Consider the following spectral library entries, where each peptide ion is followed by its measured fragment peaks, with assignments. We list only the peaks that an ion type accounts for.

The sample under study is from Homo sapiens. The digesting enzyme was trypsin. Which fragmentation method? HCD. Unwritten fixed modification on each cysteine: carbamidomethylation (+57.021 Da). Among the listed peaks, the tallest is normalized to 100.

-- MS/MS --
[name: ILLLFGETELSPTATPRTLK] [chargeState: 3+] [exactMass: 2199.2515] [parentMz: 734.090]
m/z	int	annotation
120.081	7	imm. F
147.113	7	y1
187.072	3	int. GE
199.181	62	a2
227.176	100	b2
233.164	4	int. LF-CO
261.161	4	int. LF
340.260	49	b3
374.245	7	int. LLF
453.346	5	b4
487.328	7	int. LLLF
492.798	7	y9++
536.315	6	y10++
614.397	22	y5
707.905	6	y13++
715.441	8	y6
800.933	42	y15++
865.465	4	y16-H2O++
865.958	7	y16-NH3++
874.471	74	y16++
931.008	36	y17++
966.561	5	y9-H2O
984.587	63	y9
987.556	36	y18++
1071.614	45	y10
1184.695	8	y11
Match confidence: high

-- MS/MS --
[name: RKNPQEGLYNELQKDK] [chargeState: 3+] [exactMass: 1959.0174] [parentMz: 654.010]
m/z	int	annotation
101.071	11	imm. Q
102.056	16	imm. E
112.087	13	imm. R-NH3
129.103	100	y1-H2O
130.087	19	y1-NH3
136.076	55	imm. Y
147.113	15	y1
244.131	5	y2-H2O
262.139	15	y2
304.169	8	b5-NH3++
312.683	6	b5++
390.233	15	y3
399.249	13	b3
405.716	9	b7++
407.156	7	int. YNE
453.746	4	b8-NH3++
462.255	11	b8++
500.283	11	y4-H2O
501.266	8	y4-NH3
518.296	9	y4
519.266	7	y8++
624.362	7	b5
631.379	15	y5
753.392	8	b6
760.408	9	y6
810.423	21	b7
857.440	7	y7-NH3
874.468	23	y7
895.516	21	a8
923.497	11	b8
1037.523	18	y8
1207.631	4	y10
Match confidence: high

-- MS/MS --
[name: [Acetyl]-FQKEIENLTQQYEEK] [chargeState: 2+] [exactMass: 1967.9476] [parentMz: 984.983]
m/z	int	annotation
120.080	25	imm. F
129.102	32	y1-H2O
147.113	18	y1
162.091	48	a1
258.144	12	y2-H2O
276.156	22	y2
290.152	26	a2
300.133	55	b2-H2O
318.145	52	b2
387.192	17	y3-H2O
405.199	19	y3
428.232	12	b3-H2O
446.244	11	b3
557.277	36	b4-H2O
568.263	45	y4
575.284	50	b4
670.368	13	b5-H2O
688.378	20	b5
826.410	41	y13++
890.456	10	y14++
925.424	61	y7
975.977	89	p-H2O++
1152.551	63	y9
1281.597	100	y10
1394.693	68	y11
1523.729	94	y12
Match confidence: high

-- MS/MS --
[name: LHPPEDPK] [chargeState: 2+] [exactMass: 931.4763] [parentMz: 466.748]
m/z	int	annotation
110.072	9	imm. H
129.103	6	y1-H2O
130.087	1	y1-NH3
147.113	7	y1
223.156	16	a2
226.156	9	y2-H2O
244.167	66	y2
251.151	65	b2
324.157	3	int. PPE
342.131	9	int. PED
348.205	1	b3
359.194	1	y3
439.184	100	int. PPED
585.288	7	y5
664.328	6	y6-H2O
682.344	92	y6
689.330	15	b6
Match confidence: high

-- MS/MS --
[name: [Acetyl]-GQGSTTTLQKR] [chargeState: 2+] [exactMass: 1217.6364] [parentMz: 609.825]
m/z	int	annotation
175.119	24	y1
186.087	14	int. QG
200.104	8	a2
210.088	24	b2-H2O
228.098	47	b2
267.109	9	b3-H2O
268.092	7	b3-NH3
285.120	15	b3
303.214	9	y2
372.151	9	b4
424.256	10	y7++
431.274	17	y3
467.770	13	y8++
496.284	13	y9++
544.360	14	y4
551.307	15	y10-H2O++
551.795	26	y10-NH3++
560.313	8	y10++
600.819	44	p-H2O++
645.402	27	y5
746.451	36	y6
847.498	48	y7
934.531	24	y8
991.552	100	y9
Match confidence: high